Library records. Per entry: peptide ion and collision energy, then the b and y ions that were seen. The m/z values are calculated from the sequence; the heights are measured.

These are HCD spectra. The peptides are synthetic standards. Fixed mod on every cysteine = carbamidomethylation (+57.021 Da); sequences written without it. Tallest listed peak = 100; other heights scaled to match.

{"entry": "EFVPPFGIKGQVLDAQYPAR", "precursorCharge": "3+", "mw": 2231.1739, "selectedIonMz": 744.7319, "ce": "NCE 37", "m_z": [1662.896, 1515.828, 1458.806, 1345.722, 1217.627, 1160.606, 1032.547, 933.479, 929.005, 880.478, 831.952, 820.395, 758.418, 717.361, 705.368, 673.365, 634.331, 506.272, 343.209, 277.118, 175.119, 172.108], "RelativeIntensity": [6, 9, 5, 26, 64, 9, 24, 53, 41, 20, 9, 80, 9, 9, 100, 8, 24, 35, 37, 65, 51, 2], "assignment": ["y15", "y14", "y13", "y12", "y11", "y10", "y9", "y8", "y17++", "y16++", "y15++", "y7", "y14++", "b6", "y6", "y12++", "y5", "y4", "y3", "b2", "y1", "y3++"]}

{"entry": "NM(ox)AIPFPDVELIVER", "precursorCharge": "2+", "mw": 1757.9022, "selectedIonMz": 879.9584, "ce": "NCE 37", "m_z": [1497.831, 1426.794, 1313.710, 1216.657, 1069.589, 972.536, 857.509, 758.441, 629.398, 516.314, 446.207, 403.230, 333.123, 304.162, 262.086, 175.119], "RelativeIntensity": [3, 2, 75, 3, 12, 2, 23, 2, 10, 3, 3, 4, 73, 2, 100, 11], "assignment": ["y13", "y12", "y11", "y10", "y9", "y8", "y7", "y6", "y5", "y4", "b4", "y3", "b3", "y2", "b2", "y1"]}

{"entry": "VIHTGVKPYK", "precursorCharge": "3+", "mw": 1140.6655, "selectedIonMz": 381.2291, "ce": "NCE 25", "m_z": [792.461, 691.414, 607.356, 535.324, 521.806, 508.288, 498.287, 465.264, 451.266, 407.229, 396.734, 350.219, 346.211, 310.176, 268.166, 213.160, 204.118, 147.113], "RelativeIntensity": [21, 11, 6, 3, 36, 5, 2, 100, 1, 24, 8, 5, 2, 5, 1, 8, 4, 7], "assignment": ["y7", "y6", "b6", "y4", "y9++", "b5", "b9++", "y8++", "b4", "y3", "y7++", "b3", "y6++", "y2", "y4++", "b2", "y3++", "y1"]}